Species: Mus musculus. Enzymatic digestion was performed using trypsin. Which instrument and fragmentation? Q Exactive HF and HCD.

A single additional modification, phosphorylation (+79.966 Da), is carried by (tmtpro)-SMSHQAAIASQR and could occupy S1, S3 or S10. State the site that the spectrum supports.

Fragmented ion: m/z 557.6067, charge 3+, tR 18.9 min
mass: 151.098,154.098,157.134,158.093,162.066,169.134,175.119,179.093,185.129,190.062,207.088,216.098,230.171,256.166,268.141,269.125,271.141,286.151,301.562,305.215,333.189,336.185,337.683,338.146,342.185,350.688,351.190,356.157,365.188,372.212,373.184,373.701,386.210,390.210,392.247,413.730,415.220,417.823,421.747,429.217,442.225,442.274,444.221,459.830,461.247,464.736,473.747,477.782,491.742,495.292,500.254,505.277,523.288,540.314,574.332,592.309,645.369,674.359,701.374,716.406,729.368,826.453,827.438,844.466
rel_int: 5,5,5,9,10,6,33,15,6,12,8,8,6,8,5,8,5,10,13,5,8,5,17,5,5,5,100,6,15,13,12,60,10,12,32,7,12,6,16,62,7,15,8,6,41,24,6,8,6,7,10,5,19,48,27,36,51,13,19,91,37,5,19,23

Take b1+ at 392.247 and b2+ at 523.288: this evidence fits S3 and not S1. y4+ at 461.247, y6+ at 645.369 and y7+ at 716.406 can be explained by S3 but not by S10. The modification is on S3: (tmtpro)-SMS(ph)HQAAIASQR.

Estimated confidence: 0.99
Fragment matches:
157.134 → internal-AI-CO
158.093 → y1-NH3+
175.119 → y1+
185.129 → internal-AI
216.098 → internal-SQ
256.166 → internal-AAI
271.141 → internal-QAA
286.151 → y2-NH3+
305.215 → tag ion
365.188 → b4-H3PO4++
373.184 → y3-NH3+
390.210 → y3+
392.247 → b1+
413.730 → y8-H2O++
429.217 → b5-H3PO4++
444.221 → y4-NH3+
461.247 → y4+
464.736 → b6-H3PO4++
495.292 → a2+
500.254 → b7-H3PO4++
505.277 → b2-H2O+
523.288 → b2+
574.332 → y5+
592.309 → b3-H3PO4+
645.369 → y6+
716.406 → y7+
729.368 → b4-H3PO4+
826.453 → y8-H2O+
827.438 → y8-NH3+
844.466 → y8+